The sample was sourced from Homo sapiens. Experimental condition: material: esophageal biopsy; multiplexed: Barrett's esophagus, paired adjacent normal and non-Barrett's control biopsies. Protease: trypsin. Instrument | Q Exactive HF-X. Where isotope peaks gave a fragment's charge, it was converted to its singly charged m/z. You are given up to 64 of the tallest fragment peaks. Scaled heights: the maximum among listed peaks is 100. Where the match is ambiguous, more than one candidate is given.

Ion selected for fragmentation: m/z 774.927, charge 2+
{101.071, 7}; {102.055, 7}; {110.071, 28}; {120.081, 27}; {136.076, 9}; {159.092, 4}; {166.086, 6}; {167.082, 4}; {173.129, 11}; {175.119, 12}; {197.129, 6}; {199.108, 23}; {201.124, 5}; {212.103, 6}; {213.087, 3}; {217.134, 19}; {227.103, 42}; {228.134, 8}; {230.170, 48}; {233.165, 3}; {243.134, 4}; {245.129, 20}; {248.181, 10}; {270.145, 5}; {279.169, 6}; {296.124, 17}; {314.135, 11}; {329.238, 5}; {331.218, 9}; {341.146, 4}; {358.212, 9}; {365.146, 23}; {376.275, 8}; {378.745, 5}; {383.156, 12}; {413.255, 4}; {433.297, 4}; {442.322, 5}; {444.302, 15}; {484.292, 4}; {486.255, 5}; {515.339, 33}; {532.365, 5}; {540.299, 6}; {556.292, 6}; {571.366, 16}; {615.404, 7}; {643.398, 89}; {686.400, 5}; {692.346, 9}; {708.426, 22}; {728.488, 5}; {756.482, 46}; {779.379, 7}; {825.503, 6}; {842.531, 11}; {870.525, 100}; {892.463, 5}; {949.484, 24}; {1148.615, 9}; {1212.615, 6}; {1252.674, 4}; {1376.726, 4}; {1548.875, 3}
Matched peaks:
y1 166.086
y2 279.169
b1 331.218
b2 444.302
b3 515.339
b4 643.398
b5 756.482
b6 870.525
b10-H2O 1252.674
a4 615.404
a5 728.488
a6 842.531
internal-PES-H2O 296.124
internal-PES 314.135
internal-NPE 341.146
Imm-Q 101.071
Imm-E 102.055
Imm-F 120.081
tag ion 230.170
Assignment: [+229.1629]-TLAQLNPESSLF
ID confidence: very high, 99%
Modifications: a TMT 6/10/11-plex tag on the N-terminus; Matched intensity: 51%; Cleavages seen: 8 of 11; Species: Homo sapiens